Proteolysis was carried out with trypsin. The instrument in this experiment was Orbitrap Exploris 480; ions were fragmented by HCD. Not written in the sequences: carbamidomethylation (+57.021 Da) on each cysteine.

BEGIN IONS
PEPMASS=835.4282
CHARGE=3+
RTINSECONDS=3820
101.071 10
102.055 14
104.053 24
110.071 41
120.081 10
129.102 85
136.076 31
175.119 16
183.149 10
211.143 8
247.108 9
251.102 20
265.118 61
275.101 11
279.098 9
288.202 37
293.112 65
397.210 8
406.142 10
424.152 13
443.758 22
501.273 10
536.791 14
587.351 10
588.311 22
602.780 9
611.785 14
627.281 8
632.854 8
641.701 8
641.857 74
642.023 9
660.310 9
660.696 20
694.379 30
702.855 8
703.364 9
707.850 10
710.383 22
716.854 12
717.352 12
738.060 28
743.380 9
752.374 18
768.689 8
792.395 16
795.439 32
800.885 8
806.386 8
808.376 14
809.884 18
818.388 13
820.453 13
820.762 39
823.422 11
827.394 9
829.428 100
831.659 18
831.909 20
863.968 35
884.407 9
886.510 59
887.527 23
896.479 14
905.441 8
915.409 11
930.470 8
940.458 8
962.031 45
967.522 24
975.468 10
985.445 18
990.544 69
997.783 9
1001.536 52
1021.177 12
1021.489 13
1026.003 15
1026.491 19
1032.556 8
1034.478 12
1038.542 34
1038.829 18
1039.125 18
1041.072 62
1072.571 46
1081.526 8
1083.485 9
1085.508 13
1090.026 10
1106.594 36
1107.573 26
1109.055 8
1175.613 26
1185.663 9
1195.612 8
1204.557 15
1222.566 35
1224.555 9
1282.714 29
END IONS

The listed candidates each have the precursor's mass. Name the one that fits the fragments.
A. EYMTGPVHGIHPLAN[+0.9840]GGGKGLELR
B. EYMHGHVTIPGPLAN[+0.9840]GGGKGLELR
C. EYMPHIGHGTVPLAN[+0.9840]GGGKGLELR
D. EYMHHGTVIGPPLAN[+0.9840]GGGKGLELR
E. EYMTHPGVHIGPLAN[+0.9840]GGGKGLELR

Option A.

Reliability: confident, 99%
Annotated peaks: 102.055 a1 | 104.053 immonium M | 110.071 immonium H | 136.076 immonium Y | 175.119 y1 | 183.149 int. PL-CO | 211.143 int. PL | 265.118 a2 | 275.101 b2-H2O | 288.202 y2 | 293.112 b2 | 397.210 int. PLAN[+0.9840] | 406.142 b3-H2O | 424.152 b3 | 443.758 y9²⁺ | 501.273 y10²⁺ | 536.791 y11²⁺ | 587.351 y5 | 602.780 b11-H2O²⁺ | 611.785 b11²⁺ | 632.854 y13-H2O²⁺ | 641.857 y13²⁺ | 660.310 b12²⁺ | 694.379 y21³⁺ | 707.850 b13-H2O²⁺ | 710.383 y14²⁺ | 716.854 b13²⁺ | 717.352 b13²⁺ M+1 | 738.060 y22³⁺ | 752.374 b14²⁺ | 795.439 y16²⁺ | 800.885 b15-H2O²⁺ | 809.884 b15²⁺ | 829.428 precursor-H2O³⁺ | 863.968 y17²⁺ | 886.510 y9 | 915.409 b8 | 962.031 y19²⁺ | 990.544 y20²⁺ | 1001.536 y10 | 1032.556 y21-NH3²⁺ | 1041.072 y21²⁺ | 1072.571 y11 | 1085.508 b10 | 1106.594 y22²⁺ | 1109.055 b22²⁺ | 1185.663 y12 | 1204.557 b11-H2O | 1222.566 b11 | 1282.714 y13